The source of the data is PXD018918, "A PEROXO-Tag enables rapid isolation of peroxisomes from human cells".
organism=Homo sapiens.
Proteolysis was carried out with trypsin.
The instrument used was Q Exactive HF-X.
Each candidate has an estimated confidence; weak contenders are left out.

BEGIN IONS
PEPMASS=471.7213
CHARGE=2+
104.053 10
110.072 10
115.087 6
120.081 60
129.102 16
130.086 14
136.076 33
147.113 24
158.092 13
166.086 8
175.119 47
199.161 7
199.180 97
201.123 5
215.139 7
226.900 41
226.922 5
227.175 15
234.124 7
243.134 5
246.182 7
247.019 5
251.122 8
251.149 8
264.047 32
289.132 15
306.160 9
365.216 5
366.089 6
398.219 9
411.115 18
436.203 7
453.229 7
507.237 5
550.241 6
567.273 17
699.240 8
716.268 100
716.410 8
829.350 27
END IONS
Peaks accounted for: y1 +R 175.119, y2 +M 306.160, y3 +F 453.229, y4 +N 567.273, y5 +C(+45.99) 716.268, y6 +L 829.350, b2 +LL 227.175, y1-NH3 158.092, y2-NH3 289.132, y3-NH3 436.203, y4-NH3 550.241, y5-NH3 699.240, a2 199.180, int. C(+45.99)N 264.047, int. C(+45.99)NF 411.115, imm M 104.053, imm F 120.081
Peptide call: LLC(+45.99)NFMR (99%)
PTMs: methylthio (MMTS) blocking on C3 | Formula: C40H67N11O9S3 | Precursor mass error: -0.5 ppm | Bonds covered: 6 of 6 | Protein: Proteasome subunit alpha type-1 (PSMA1, P25786) | Neutral mass: 941.428 Da | Order not shown by the fragments: none